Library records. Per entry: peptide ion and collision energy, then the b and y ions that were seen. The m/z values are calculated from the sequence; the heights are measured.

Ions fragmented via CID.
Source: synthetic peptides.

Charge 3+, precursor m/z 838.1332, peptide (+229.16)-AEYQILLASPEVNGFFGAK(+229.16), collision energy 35
301.207 7 b_1
326.205 5 y_4(2+)
376.276 100 y_1
428.250 5 y_6(2+)
430.250 14 b_2
447.313 23 y_2
485.271 5 y_7(2+)
504.334 56 y_3
534.806 2 y_8(2+)
593.313 7 b_3
599.327 7 y_9(2+)
647.853 77 y_10(2+)
651.403 51 y_4
691.369 40 y_11(2+)
721.372 28 b_4
726.888 9 y_12(2+)
783.430 12 y_13(2+)
798.471 40 y_5
855.493 42 y_6
896.514 5 y_15(2+)
947.540 37 b_6
960.543 7 y_16(2+)
969.536 42 y_7
1042.075 12 y_17(2+)
1060.624 40 b_7
1068.604 23 y_8
1106.596 14 y_18(2+)
1131.661 67 b_8
1197.646 7 y_9
1218.693 56 b_9
1294.699 40 y_10
1381.731 12 y_11
1444.788 2 b_11
1452.768 5 y_12
1543.857 2 b_12

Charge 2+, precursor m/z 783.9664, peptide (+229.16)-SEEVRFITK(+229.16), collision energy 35
317.202 10 b_1
376.276 48 y_1
415.732 5 b_5(2+)
446.245 35 b_2
447.292 12 y_5(2+)
477.323 43 y_2
489.266 7 b_6(2+)
496.826 100 y_6(2+)
545.808 6 b_7(2+)
561.348 62 y_7(2+)
575.287 84 b_3
590.407 29 y_3
596.332 7 b_8(2+)
625.869 10 y_8(2+)
674.356 25 b_4
737.476 78 y_4
830.457 35 b_5
893.577 21 y_5
977.525 9 b_6
992.645 79 y_6
1090.609 18 b_7
1121.688 20 y_7
1191.657 18 b_8
1250.731 12 y_8

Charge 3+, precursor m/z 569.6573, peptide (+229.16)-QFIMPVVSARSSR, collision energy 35
175.119 9 y_1
262.151 3 y_2
288.664 2 y_5(2+)
332.180 6 y_6(2+)
349.183 11 y_3
358.229 30 b_1
381.714 6 y_7(2+)
431.249 1 y_8(2+)
479.775 26 y_9(2+)
505.297 45 b_2
545.295 23 y_10(2+)
576.321 5 y_5
601.837 13 y_11(2+)
618.381 84 b_3
663.353 13 y_6
675.372 86 y_12(2+)
679.894 10 b_10(2+)
723.410 5 b_11(2+)
749.422 100 b_4
762.422 12 y_7
766.926 40 b_12(2+)
846.474 2 b_5
861.490 2 y_8
945.543 20 b_6
958.543 15 y_9
1044.611 3 b_7
1089.583 3 y_10

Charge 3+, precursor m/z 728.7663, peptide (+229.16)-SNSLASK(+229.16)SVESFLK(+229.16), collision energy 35
317.202 10 b_1
376.276 60 y_1
431.245 12 b_2
489.360 52 y_2
518.277 18 b_3
573.848 62 b_7(2+)
617.364 96 b_8(2+)
631.361 30 b_4
636.428 31 y_3
666.898 100 b_9(2+)
698.434 17 y_8(2+)
702.398 33 b_5
731.419 11 b_10(2+)
741.950 37 y_9(2+)
774.935 71 b_11(2+)
777.469 50 y_10(2+)
789.430 10 b_6
834.011 19 y_11(2+)
848.470 43 b_12(2+)
852.503 67 y_5
877.527 19 y_12(2+)
905.012 46 b_13(2+)
934.548 26 y_13(2+)
951.571 27 y_6
1038.603 37 y_7
1146.688 4 b_7
1233.720 3 b_8
1332.789 2 b_9
1395.861 2 y_8
1461.831 4 b_10
1482.893 1 y_9
1548.863 1 b_11
1553.930 1 y_10
1695.932 1 b_12

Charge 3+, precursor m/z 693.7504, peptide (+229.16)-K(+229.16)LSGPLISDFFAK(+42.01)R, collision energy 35
294.218 5 b_1(2+)
345.224 3 y_2
350.760 11 b_2(2+)
394.276 17 b_3(2+)
413.216 1 y_6(2+)
416.262 7 y_3
422.786 27 b_4(2+)
471.313 15 b_5(2+)
513.274 5 y_8(2+)
527.855 100 b_6(2+)
563.330 15 y_4
569.816 2 y_9(2+)
584.397 45 b_7(2+)
587.428 7 b_1
618.343 5 y_10(2+)
627.913 23 b_8(2+)
685.426 51 b_9(2+)
700.512 2 b_2
710.398 64 y_5
758.961 32 b_10(2+)
787.544 5 b_3
825.425 20 y_6
832.495 23 b_11(2+)
844.566 8 b_4
868.013 25 b_12(2+)
912.457 60 y_7
953.066 9 b_13(2+)
1025.542 20 y_8
1054.703 5 b_6
1138.625 4 y_9
1167.786 2 b_7
1235.678 7 y_10
1292.700 5 y_11
1369.846 1 b_9
1379.732 4 y_12
1492.816 2 y_13

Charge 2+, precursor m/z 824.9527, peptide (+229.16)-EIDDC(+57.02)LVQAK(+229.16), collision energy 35
359.213 23 b_1
376.276 26 y_1
447.313 27 y_2
472.297 12 b_2
575.371 40 y_3
587.324 91 b_3
674.440 27 y_4
702.351 100 b_4
787.524 12 y_5
862.381 14 b_5
947.555 88 y_6
975.465 28 b_6
1062.582 69 y_7
1074.534 41 b_7
1177.608 21 y_8
1202.592 24 b_8
1273.630 16 b_9
1290.693 21 y_9

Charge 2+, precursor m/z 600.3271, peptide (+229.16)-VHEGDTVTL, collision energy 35
233.150 14 y_2
329.239 2 b_1
384.198 8 b_5(2+)
434.722 37 b_6(2+)
466.298 11 b_2
484.256 60 b_7(2+)
534.780 100 b_8(2+)
734.357 2 y_7
767.389 8 b_5
868.436 6 b_6
967.505 32 b_7

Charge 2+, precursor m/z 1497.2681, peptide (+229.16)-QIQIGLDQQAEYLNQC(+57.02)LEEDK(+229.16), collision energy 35
471.313 16 b_2
491.303 8 y_2
599.371 45 b_3
620.345 14 y_3
712.456 37 b_4
749.388 9 y_4
769.477 19 b_5
770.879 6 y_10(2+)
862.472 12 y_5
870.919 2 y_12(2+)
882.561 20 b_6
997.588 100 b_7
998.978 34 y_14(2+)
1022.503 23 y_6
1113.033 3 y_16(2+)
1125.646 21 b_8
1141.544 2 y_17(2+)
1150.561 17 y_7
1198.086 14 y_18(2+)
1253.705 45 b_9
1264.604 55 y_8
1318.657 4 y_20(2+)
1324.742 22 b_10
1377.688 39 y_9
1453.785 61 b_11
1540.751 38 y_10
1616.848 24 b_12
1669.794 27 y_11
1729.932 21 b_13
1740.831 27 y_12
1843.975 18 b_14
1868.890 5 y_13
1972.034 14 b_15
1996.948 27 y_14

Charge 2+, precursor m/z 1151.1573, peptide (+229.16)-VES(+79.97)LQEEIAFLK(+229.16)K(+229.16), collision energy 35
329.239 3 b_1
376.276 26 y_1
458.281 23 b_2
589.407 2 y_6(2+)
718.450 2 y_8(2+)
733.534 33 y_2
738.364 3 b_4
839.021 22 y_10(2+)
846.618 29 y_3
866.422 11 b_5
922.520 15 y_11(2+)
963.523 100 b_12(2+)
987.042 7 y_12(2+)
993.686 46 y_4
995.465 29 b_6
1064.723 67 y_5
1124.507 23 b_7
1177.807 29 y_6
1237.591 16 b_8
1306.850 31 y_7
1308.629 21 b_9
1435.892 17 y_8
1455.697 12 b_10
1563.951 13 y_9
1568.781 9 b_11
1677.035 20 y_10
1844.033 4 y_11
1926.039 8 b_12

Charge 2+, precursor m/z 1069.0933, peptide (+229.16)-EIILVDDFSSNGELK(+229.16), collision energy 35
359.213 35 b_1
376.276 20 y_1
472.297 67 b_2
489.360 28 y_2
585.381 94 b_3
618.402 6 y_3
670.830 7 y_10(2+)
675.424 17 y_4
698.465 100 b_4
789.467 16 y_5
797.533 69 b_5
833.448 1 y_13(2+)
876.499 26 y_6
912.560 87 b_6
963.531 44 y_7
1027.587 86 b_7
1110.599 98 y_8
1174.656 25 b_8
1225.626 85 y_9
1261.688 12 b_9
1340.653 97 y_10
1348.720 3 b_10
1439.722 61 y_11
1462.763 6 b_11
1519.784 4 b_12
1552.806 56 y_12
1648.827 17 b_13
1665.890 26 y_13
1761.911 15 b_14
1778.974 12 y_14

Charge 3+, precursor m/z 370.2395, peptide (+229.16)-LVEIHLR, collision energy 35
175.119 6 y_1
213.135 54 y_3(2+)
269.677 100 y_4(2+)
288.203 44 y_2
334.198 2 y_5(2+)
343.254 8 b_1
383.732 2 y_6(2+)
411.258 17 b_5(2+)
425.262 63 y_3
442.323 20 b_2
467.800 2 b_6(2+)
538.346 15 y_4
571.365 96 b_3
667.389 3 y_5
684.449 19 b_4

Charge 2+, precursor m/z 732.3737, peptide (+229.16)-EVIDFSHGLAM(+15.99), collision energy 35
237.090 2 y_2
350.174 1 y_3
359.213 4 b_1
407.196 4 y_4
458.281 3 b_2
529.279 8 b_7(2+)
544.255 7 y_5
557.790 43 b_8(2+)
571.365 6 b_3
614.332 75 b_9(2+)
631.287 3 y_6
649.851 100 b_10(2+)
686.392 24 b_4
778.355 10 y_7
833.461 7 b_5
893.382 3 y_8
920.493 12 b_6
1006.466 2 y_9
1057.552 10 b_7
1105.535 2 y_10
1114.573 3 b_8
1227.657 2 b_9

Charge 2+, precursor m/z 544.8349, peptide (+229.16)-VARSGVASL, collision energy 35
219.134 19 y_2
290.171 4 y_3
322.208 7 b_4(2+)
329.239 17 b_1
350.719 7 b_5(2+)
400.276 22 b_2
435.772 54 b_7(2+)
446.261 4 y_5
479.288 100 b_8(2+)
533.293 4 y_6
556.377 4 b_3
643.409 2 b_4
689.394 4 y_7
700.430 2 b_5
760.431 31 y_8
799.499 10 b_6
870.536 16 b_7
957.568 3 b_8